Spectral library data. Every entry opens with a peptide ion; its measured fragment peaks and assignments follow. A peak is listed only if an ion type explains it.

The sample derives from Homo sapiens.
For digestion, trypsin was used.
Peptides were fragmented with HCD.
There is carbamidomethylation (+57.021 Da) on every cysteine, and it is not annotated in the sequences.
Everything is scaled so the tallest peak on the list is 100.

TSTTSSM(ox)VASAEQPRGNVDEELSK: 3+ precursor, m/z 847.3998
147.112;11 = y(1)
161.092;40 = a(2)
171.076;23 = b(2)-18
189.088;25 = b(2)
234.145;19 = y(2)
272.124;54 = b(3)-18
290.135;13 = b(3)
373.172;26 = b(4)-18
460.203;11 = b(5)-18
605.324;11 = y(5)
694.284;11 = b(7)-18
786.395;11 = y(14)^2+
829.899;56 = y(15)^2+
865.420;100 = y(16)^2+
914.962;72 = y(17)^2+
988.467;42 = y(18)^2+
999.988;29 = y(19)-64^2+
1031.989;54 = y(19)^2+
1043.501;30 = y(20)-64^2+
1075.500;87 = y(20)^2+
1126.024;41 = y(21)^2+
1176.548;14 = y(22)^2+
1177.044;24 = y(22)^2+ isotope
1243.635;12 = y(11)
Conf.: almost certain